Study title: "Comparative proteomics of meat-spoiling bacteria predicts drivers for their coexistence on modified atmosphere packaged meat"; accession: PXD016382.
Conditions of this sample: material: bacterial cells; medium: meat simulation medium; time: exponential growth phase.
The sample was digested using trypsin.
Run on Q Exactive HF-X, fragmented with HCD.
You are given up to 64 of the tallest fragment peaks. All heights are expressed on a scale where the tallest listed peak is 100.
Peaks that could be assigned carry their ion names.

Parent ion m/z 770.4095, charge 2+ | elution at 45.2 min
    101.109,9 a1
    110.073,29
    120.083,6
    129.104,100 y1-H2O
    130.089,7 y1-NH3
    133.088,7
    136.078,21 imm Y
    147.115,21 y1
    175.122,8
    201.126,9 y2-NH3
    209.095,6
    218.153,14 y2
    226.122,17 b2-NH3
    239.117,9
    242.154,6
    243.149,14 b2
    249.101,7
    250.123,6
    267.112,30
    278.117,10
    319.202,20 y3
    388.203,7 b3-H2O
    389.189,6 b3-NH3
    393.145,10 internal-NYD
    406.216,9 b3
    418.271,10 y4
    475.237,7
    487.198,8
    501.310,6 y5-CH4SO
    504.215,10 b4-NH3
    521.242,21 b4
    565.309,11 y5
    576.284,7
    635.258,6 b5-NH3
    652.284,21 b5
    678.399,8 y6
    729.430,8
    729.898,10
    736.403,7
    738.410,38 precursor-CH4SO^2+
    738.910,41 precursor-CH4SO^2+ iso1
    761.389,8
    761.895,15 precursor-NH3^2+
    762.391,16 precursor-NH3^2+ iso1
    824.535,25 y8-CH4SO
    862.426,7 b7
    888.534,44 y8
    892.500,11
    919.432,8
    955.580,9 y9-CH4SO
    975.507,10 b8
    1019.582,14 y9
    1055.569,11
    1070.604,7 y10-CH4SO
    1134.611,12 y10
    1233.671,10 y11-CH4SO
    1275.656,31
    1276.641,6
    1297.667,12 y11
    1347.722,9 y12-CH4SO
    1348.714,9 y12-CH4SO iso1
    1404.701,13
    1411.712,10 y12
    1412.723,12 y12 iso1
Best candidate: KNYDMPIIM(ox)VTAK
Probability: 0.99
Mods: oxidation on M9
Molecular formula: C68H114N16O20S2
Explained intensity: 72%
Backbone bonds with an ion: 11 of 12
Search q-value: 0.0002
Order taken from the database: P6-I7